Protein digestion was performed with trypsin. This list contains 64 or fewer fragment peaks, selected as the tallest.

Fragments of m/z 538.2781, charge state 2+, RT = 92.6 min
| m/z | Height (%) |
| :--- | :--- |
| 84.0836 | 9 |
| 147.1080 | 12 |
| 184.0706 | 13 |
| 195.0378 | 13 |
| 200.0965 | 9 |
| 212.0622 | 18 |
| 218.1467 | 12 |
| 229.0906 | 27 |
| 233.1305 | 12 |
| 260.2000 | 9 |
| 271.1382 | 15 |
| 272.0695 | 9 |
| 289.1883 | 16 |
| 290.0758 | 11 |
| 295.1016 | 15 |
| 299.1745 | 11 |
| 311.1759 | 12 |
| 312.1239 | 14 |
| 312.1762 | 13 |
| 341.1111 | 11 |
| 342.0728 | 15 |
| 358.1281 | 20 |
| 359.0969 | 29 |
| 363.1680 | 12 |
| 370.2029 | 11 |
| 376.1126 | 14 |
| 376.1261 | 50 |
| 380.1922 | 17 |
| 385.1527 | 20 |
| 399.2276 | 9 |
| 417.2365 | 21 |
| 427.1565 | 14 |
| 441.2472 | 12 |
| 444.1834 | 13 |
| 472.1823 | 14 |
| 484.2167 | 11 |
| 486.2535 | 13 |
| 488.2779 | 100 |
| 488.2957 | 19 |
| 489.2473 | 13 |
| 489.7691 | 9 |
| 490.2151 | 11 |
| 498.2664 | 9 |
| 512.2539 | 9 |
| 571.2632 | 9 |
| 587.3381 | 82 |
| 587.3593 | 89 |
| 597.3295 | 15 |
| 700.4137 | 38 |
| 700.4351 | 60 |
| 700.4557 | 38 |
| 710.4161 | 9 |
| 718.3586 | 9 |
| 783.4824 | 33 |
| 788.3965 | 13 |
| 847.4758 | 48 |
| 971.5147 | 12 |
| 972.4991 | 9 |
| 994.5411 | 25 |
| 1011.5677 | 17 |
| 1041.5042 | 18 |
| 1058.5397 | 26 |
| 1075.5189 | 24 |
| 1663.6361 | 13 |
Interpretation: NNM(ox)IVAQAAK
Estimated confidence: 0.99
PTMs: oxidation on M3
Molecular formula: C44H78N14O15S
Calculated mass: 1074.5492 Da
Explained intensity: 36%
Precursor neutral mass: 1074.542 Da
Residues the ladder does not order: A6-Q7, A9-K10
Interpreted peaks:
mz,ion
218.1467,y2
229.0906,b2
271.1382,int AQA
289.1883,y3
359.0969,b3-NH3
376.1261,b3
472.1823,b4-NH3
488.2779,y5
571.2632,b5-NH3
587.3593,y6
700.4351,y7
847.4758,y8